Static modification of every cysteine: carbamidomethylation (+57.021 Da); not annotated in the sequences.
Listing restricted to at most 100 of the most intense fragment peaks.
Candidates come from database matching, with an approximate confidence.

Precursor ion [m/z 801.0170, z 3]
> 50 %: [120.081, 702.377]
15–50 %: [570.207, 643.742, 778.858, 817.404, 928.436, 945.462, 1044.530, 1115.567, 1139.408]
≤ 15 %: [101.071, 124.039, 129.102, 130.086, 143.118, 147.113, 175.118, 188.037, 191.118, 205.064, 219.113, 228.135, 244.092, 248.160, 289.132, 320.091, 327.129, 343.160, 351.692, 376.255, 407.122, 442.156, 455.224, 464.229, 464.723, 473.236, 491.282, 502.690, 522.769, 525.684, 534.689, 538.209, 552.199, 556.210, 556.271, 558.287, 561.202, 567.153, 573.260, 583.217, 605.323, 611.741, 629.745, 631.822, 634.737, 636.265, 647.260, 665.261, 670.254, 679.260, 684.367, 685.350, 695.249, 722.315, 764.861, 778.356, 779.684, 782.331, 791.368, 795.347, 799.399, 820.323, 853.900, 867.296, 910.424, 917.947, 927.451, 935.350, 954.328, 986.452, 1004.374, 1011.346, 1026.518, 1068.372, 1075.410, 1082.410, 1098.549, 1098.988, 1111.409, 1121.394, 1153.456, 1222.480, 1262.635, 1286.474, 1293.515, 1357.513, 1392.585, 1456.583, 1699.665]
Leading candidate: GM(+15.99)DSCKGDSGGAFAVQDPNDKTK, probability 0.99
Formula: C96H153N29O39S2 | Calculated mass: 2400.0322 Da | Error: -1.3 ppm | Intensity explained: 85% | Source protein: Complement C1s subcomponent (C1S, P09871) | Stretches of unproven order: G1-M2, G7-D8
Ion assignments:
702.377,y6
120.081,imm. F
1139.408,b12
1044.530,y9
945.462,y8
817.404,y7
928.436,y8-NH3
1115.567,y10
570.207,b12 2+
643.742,b13 2+
1357.513,b14
1075.410,b12-CH4SO
679.260,b14 2+
129.102,y1-H2O
927.451,y8-H2O
534.689,b11 2+
561.202,b12-H2O 2+
779.684,p-CH4SO 3+
522.769,y9 2+
455.224,PNDK internal
376.255,y3
558.287,y10 2+
1262.635,y11
1286.474,b13
1068.372,b11
464.723,y8-NH3 2+
351.692,y6 2+
634.737,b13-H2O 2+
631.822,y11 2+
670.254,b14-H2O 2+
1293.515,b14-CH4SO
205.064,b2
219.113,AF internal
867.296,b8
244.092,QD internal
525.684,b11-H2O 2+
1222.480,b13-CH4SO
1121.394,b12-H2O
248.160,y2
327.129,DPN internal
1456.583,b15
684.367,y6-H2O
147.113,y1
556.271,PNDKT internal
464.229,y8-H2O 2+
853.900,y17 2+
191.118,AF-CO internal
491.282,y4
605.323,y5
695.249,b6
795.347,p-NH3 3+
343.160,VQD internal
320.091,b3
1098.988,y21 2+
442.156,DPND internal
954.328,b9
473.236,y8 2+
228.135,VQ internal
101.071,imm. Q
917.947,y18 2+
407.122,b4
1111.409,a12
1098.549,y10-NH3
130.086,y1-NH3
799.399,y7-H2O
685.350,y6-NH3
289.132,CK internal
1011.346,b10
1392.585,b15-CH4SO
567.153,b5
1026.518,y9-H2O
1004.374,b11-CH4SO
1699.665,b17

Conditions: Organism(s): Homo sapiens. Sample details: material: right atrium biopsy; clinical group: mitral valve regurgitation; fraction: 7. The proteins underwent trypsin digestion. Tandem mass spectra were obtained on Q Exactive by means of HCD fragmentation.